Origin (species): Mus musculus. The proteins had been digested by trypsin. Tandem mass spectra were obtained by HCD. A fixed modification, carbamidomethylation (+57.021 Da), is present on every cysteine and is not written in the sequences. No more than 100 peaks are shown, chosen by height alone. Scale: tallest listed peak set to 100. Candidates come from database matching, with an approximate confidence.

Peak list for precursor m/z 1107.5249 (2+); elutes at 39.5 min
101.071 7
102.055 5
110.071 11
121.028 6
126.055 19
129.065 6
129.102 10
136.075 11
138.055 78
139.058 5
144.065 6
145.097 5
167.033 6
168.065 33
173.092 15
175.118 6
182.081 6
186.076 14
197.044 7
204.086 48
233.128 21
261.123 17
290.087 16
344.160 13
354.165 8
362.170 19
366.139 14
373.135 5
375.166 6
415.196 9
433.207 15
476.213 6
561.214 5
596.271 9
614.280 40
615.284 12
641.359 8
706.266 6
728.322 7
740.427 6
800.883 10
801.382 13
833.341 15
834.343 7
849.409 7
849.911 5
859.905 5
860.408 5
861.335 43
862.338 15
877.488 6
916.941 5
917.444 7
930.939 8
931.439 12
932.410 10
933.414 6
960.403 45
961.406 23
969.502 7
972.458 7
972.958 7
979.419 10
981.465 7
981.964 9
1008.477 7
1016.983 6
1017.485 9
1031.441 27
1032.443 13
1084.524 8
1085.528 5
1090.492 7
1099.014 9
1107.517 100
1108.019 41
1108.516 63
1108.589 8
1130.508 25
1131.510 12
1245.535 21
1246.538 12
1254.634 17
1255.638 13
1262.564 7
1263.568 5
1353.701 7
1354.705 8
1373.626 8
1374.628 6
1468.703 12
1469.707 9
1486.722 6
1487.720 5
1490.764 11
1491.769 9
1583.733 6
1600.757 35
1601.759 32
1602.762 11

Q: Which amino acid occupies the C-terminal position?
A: Y (tyrosine).

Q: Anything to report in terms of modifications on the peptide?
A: The answer is no.

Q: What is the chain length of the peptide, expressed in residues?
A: A total of 20 residues.

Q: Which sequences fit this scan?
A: GAEDSTYHVAVDKLNPYTAY
ID confidence: very high

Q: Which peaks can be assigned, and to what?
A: y1 +Y = 182.081; y3 +TA = 354.165; y5 +PY = 614.280; y6 +N = 728.322; y8 +KL = 969.502; y9 +D = 1084.524; y11 +AV = 1254.634; y12 +V = 1353.701; y13 +H = 1490.764; b2 +GA = 129.065; b4 +ED = 373.135; b6 +ST = 561.214; b8 +YH = 861.335; b9 +V = 960.403; b10 +A = 1031.441; b11 +V = 1130.508; b12 +D = 1245.535; b13 +K = 1373.626; b14 +L = 1486.722; b15 +N = 1600.757; b15++ = 800.883; b16++ +P = 849.409; b17++ +Y = 930.939; b18++ +T = 981.465; b19++ +A = 1016.983; y5-H2O = 596.271; b7-H2O = 706.266; b14-H2O = 1468.703; b15-NH3 = 1583.733; b18-H2O++ = 972.458; b19-NH3++ = 1008.477; a2 = 101.071; a8 = 833.341; a9 = 932.410; p-NH3++ = 1099.014; p++ = 1107.517; internal TA-CO = 145.097; internal TA = 173.092; internal PY-CO = 233.128; internal PY = 261.123; internal PYT-H2O = 344.160; internal PYT = 362.170; internal NPY = 375.166; internal PYTA = 433.207; internal NPYT = 476.213; immonium E = 102.055; immonium H = 110.071; immonium Y = 136.075; y5 iso1 = 615.284; b15++ iso1 = 801.382; a8 iso1 = 834.343; b16++ iso1 = 849.911; b8 iso1 = 862.338; b17++ iso1 = 931.439; a9 iso1 = 933.414; b9 iso1 = 961.406; b18-H2O++ iso1 = 972.958; b18++ iso1 = 981.964; b19++ iso1 = 1017.485; b10 iso1 = 1032.443; y9 iso1 = 1085.528; p++ iso1 = 1108.019; p++ iso2 = 1108.516; b11 iso1 = 1131.510; b12 iso1 = 1246.538; y11 iso1 = 1255.638; y12 iso1 = 1354.705; b13 iso1 = 1374.628; b14-H2O iso1 = 1469.707; b14 iso1 = 1487.720; y13 iso1 = 1491.769; b15 iso1 = 1601.759; b15 iso2 = 1602.762

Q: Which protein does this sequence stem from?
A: Leukemia inhibitory factor receptor (Lifr, P42703), residues 481 to 500.

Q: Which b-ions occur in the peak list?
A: b2, b4, b6, b8, b9, b10, b11, b12, b13, b14, b15, b16, b17, b18 and b19.